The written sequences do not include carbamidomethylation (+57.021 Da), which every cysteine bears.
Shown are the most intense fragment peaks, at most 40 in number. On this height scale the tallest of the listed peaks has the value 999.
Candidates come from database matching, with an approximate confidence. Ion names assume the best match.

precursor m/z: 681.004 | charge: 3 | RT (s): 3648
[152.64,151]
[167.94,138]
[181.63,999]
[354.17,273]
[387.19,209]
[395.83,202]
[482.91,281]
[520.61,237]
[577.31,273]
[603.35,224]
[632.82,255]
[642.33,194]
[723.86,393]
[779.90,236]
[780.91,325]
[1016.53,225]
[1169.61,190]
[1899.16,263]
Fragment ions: {"y5": 603.35, "y9++": 577.31, "y12++": 779.90, "b3": 354.17, "y10-H2O++": 632.82}
Match: (-17.03)-QELELYEHYLHIISDR [fairly confident]
Modified residues: cyclisation to pyroglutamate on the N-terminus
Backbone bonds with an ion: 4 of 15
Protein: Polyphosphoinositide phosphatase (FIG4, P42837)
Taxon: Saccharomyces cerevisiae
Observed mass: 2039.990 Da
Order not fixed by the main ion series: Q1-L3, L5-E7, H8-H11, I12-R16

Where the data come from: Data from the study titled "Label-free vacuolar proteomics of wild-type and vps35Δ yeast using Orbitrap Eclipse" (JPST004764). Sample origin: Saccharomyces cerevisiae. The sample: strain: BY4741; material: isolated vacuoles; genotype: vps35 deletion; time: stationary phase. Proteolysis: trypsin. The spectra come from Orbitrap Eclipse, and fragmentation was by HCD.